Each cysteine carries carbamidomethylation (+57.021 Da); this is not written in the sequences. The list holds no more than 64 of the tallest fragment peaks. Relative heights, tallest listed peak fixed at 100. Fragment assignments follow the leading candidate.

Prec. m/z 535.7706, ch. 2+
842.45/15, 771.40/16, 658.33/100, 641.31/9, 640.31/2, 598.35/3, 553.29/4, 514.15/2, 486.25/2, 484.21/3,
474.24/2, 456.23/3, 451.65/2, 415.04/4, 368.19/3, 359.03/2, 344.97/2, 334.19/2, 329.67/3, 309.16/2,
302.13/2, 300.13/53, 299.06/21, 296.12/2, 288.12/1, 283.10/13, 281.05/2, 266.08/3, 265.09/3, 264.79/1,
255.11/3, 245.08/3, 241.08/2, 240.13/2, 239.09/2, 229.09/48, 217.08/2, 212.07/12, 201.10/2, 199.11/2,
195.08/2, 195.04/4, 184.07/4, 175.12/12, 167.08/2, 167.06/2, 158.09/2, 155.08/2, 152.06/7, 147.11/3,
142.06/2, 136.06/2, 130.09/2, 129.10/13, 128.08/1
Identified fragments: y1 +R 175.12, y4 +NNA 474.24, y6 +PS 658.33, y6^2 329.67, y7 +L 771.40, y8 +A 842.45, b2 +NN 229.09, b3 +A 300.13, y1-17 158.09, y4-18 456.23, y6-18 640.31, b2-17 212.07, b3-17 283.10, a2 201.10, int(PSNNA) 484.21
ID: NNALPSNNAR, probability 99%
Mods: none
Chemical formula: C42H71N17O16
Calculated monoisotopic mass: 1069.5265 Da
Precursor error: +0.2 ppm
From protein: NEDD4-binding protein 2-like 1 (N4BP2L1, Q5TBK1)
Protein positions: 201-210
Measured neutral mass: 1069.527 Da
Residues whose order the peaks leave open: P5-S6, N7-A9

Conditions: The sample analysed here came from Homo sapiens. Recorded for this sample: material: cancer cell line. Proteins were cut into peptides with trypsin. For these measurements the instrument was Q Exactive Plus and fragmentation was done by HCD.